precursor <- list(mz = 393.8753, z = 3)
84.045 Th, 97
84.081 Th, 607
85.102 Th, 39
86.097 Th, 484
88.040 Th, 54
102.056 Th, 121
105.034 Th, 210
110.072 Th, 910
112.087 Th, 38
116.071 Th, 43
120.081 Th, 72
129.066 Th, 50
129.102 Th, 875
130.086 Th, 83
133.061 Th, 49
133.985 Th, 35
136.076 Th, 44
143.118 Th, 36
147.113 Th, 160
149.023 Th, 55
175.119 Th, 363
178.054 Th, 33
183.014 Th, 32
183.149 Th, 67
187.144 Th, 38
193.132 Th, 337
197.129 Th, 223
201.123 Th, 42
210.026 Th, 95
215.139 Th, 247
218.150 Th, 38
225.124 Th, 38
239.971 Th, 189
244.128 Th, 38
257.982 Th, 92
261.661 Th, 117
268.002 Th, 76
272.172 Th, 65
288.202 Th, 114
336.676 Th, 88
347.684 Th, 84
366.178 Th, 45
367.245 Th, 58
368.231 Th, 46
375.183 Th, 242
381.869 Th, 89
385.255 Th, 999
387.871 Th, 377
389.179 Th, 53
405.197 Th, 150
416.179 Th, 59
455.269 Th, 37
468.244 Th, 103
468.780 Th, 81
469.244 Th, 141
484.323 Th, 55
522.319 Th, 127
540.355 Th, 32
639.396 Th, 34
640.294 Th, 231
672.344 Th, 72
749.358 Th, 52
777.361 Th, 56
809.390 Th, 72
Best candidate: ELKDGDHPLR
Confidence in the match: 0.99
Mods: none
Formula: C50H82N16O17
Theoretical neutral mass: 1178.6044 Da
Precursor mass error: -0.3 ppm
Bonds covered: 7 of 9
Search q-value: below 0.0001
Species: Arabidopsis thaliana
Measured neutral mass: 1178.604 Da
Stretches of unproven order: E1-L2, G5-D6
Fragment assignments: Imm-E-H2O (84.045); Imm-K-NH3 (84.081); Imm-L/I (86.097); Imm-D (88.040); a1 (102.056); Imm-H (110.072); Imm-R-NH3 (112.087); y1 (175.119); y3^2 (193.132); a2 (215.139); b2-H2O (225.124); internal-KD (244.128); y4^2 (261.661); y2 (288.202); y6^2 (347.684); y3-H2O (367.245); y3-NH3 (368.231); y3 (385.255); prec-H2O^3 (387.871); b7-H2O^2 (389.179); y7^2 (405.197); internal-KDGD (416.179); b4-H2O (468.244); y8^2 (469.244); y4 (522.319); b6-H2O (640.294); b7-H2O (777.361); y7 (809.390)

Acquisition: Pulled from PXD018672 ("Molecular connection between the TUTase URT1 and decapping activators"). Organism: Arabidopsis thaliana. Digestion: trypsin.